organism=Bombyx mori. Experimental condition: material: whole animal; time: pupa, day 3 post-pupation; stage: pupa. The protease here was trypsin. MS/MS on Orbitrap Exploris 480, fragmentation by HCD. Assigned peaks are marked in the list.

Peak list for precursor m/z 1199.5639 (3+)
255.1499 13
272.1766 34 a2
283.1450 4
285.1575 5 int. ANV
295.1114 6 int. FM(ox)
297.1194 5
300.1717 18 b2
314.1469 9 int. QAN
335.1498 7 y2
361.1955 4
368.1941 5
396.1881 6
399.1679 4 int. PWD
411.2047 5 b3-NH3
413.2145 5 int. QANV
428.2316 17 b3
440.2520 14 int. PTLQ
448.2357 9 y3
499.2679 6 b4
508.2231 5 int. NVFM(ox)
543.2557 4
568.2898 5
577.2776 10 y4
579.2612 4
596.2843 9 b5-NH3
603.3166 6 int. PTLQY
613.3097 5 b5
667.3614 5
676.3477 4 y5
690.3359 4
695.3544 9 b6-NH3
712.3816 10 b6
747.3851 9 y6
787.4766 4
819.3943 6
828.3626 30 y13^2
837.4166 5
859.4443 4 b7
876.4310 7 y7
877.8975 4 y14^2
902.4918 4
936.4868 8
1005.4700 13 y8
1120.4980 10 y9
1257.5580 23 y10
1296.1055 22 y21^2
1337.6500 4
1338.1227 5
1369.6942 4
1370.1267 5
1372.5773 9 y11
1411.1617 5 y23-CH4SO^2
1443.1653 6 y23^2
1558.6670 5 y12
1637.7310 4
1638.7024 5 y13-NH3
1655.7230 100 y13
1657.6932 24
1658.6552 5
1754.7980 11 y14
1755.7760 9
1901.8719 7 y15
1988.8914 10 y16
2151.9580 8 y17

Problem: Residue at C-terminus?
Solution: Arginine, i.e. R.

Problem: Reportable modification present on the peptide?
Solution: Yes, namely oxidation on M8 and carbamidomethylation on C28.

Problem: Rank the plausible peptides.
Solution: WLQANVFM(ox)PTLQYSFVPWDHDEEAVEIC(cam)R
How sure: near certain, 99%

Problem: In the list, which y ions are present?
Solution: y2, y3, y4, y5, y6, y7, y8, y9, y10, y11, y12, y13, y14, y15, y16, y17, y21 and y23.

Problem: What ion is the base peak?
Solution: m/z 1655.7230 = y13; the last 13 residues (PWDHDEEAVEICR), charge 1+.

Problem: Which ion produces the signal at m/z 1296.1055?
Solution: At m/z 1296.1055: y21^2, corresponding to the last 21 residues (PTLQYSFVPWDHDEEAVEICR), charge 2+.

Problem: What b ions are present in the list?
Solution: b2, b3, b4, b5, b6 and b7.